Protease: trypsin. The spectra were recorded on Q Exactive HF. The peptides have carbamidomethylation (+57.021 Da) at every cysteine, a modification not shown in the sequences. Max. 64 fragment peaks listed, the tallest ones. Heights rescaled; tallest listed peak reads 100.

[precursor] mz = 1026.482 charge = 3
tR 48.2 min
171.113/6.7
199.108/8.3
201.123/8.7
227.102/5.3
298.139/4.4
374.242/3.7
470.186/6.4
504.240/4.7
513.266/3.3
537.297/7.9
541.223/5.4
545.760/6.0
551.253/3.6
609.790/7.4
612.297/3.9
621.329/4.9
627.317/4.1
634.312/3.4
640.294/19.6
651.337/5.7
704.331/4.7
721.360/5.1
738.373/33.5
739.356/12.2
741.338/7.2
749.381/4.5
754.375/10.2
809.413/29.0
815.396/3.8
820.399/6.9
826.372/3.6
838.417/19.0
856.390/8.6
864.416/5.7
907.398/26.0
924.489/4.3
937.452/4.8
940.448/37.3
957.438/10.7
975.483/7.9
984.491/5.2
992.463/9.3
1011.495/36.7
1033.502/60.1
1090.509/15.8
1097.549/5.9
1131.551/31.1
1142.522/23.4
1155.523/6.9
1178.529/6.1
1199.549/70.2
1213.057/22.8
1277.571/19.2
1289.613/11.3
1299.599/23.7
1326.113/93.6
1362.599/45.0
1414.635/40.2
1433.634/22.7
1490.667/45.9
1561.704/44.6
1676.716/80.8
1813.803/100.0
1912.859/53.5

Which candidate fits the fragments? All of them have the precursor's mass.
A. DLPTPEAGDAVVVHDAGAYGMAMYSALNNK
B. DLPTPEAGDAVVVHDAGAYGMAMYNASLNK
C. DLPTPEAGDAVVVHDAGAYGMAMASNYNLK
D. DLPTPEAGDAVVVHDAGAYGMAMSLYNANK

Best fit: C

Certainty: 0.98
Assignments: internal AV 171.113, internal PT 199.108, a2 201.123, internal PE 227.102, internal PEA 298.139, y3 374.242, internal PEAGD 470.186, y4 537.297, internal PEAGDA 541.223, y5-NH3 634.312, y5 651.337, y6-NH3 721.360, y6 738.373, y7 809.413, y17++ 907.398, y8 940.448, y9 1011.495, y10 1142.522, y11 1199.549, y24++ 1213.057, y25++ 1277.571, y26++ 1326.113, y12 1362.599, y13 1433.634, y14 1490.667, y15 1561.704, y16 1676.716, y17 1813.803, y18 1912.859